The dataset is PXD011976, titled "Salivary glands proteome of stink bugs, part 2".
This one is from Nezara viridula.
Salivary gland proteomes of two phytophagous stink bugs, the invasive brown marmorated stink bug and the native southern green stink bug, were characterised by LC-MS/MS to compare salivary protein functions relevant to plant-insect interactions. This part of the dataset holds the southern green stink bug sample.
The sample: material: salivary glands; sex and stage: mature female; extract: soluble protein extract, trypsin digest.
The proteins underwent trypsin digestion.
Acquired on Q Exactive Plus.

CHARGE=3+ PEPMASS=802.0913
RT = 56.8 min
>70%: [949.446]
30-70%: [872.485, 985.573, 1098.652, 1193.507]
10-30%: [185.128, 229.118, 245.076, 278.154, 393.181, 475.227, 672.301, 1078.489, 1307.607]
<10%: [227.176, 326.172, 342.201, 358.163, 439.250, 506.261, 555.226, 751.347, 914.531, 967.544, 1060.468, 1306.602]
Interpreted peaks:
y8	949.446
b9	985.573
y10	1193.507
b10	1098.652
b8	872.485
int(PTNMLD)	672.301
y8(2+)	475.227
y9	1078.489
int(DE)	245.076
y2	278.154
y3	393.181
int(DL)	229.118
b2	185.128
y11	1306.602
y4	506.261
int(DLL)	342.201
int(LDE)	358.163
y6	751.347
y9-18	1060.468
int(PDL)	326.172
int(LL)	227.176
Possible sequences:
1) ALFSKPDLLLLDEPTNMLDMK | 0.99
PTMs: none | Theoretical neutral mass: 2403.2430 Da | Error: +3.8 ppm | Intensity explained: 92% | Bond coverage: 11 of 20 | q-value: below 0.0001 | Protein: AAA+ ATPase domain-containing protein (NEZAVI_LOCUS14396, A0A9P0HPA8) | Location: 358-378 | Protein's organism: Nezara viridula | Observed mass: 2403.252 Da | Order taken from the database: A1-L2, F3-L8, P14-T15, N16-M17, M20-K21